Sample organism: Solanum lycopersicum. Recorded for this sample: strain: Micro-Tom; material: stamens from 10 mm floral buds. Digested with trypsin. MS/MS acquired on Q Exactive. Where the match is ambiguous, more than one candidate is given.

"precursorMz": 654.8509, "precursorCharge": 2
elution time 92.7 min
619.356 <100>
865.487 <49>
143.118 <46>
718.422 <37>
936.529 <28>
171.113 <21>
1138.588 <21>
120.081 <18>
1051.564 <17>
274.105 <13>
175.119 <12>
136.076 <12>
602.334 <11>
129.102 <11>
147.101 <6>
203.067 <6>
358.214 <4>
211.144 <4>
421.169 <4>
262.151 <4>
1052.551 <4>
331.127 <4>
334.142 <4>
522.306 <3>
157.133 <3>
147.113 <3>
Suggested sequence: GLSDAFVPLFSR (0.99)
Modified residues: none; Formula: C61H93N15O17; Precursor mass error: -0.1 ppm; Matched intensity: 90%; Bonds covered: 9 of 11; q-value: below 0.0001; Measured neutral mass: 1307.687 Da
Interpreted peaks: immonium F (120.081), a2 (143.118), b2 (171.113), y1 (175.119), internal SD (203.067), internal PL (211.144), y2 (262.151), internal SDA (274.105), internal DAF (334.142), internal PLF (358.214), internal SDAF (421.169), y4 (522.306), y5-NH3 (602.334), y5 (619.356), y6 (718.422), y7 (865.487), y8 (936.529), y9 (1051.564), y10 (1138.588)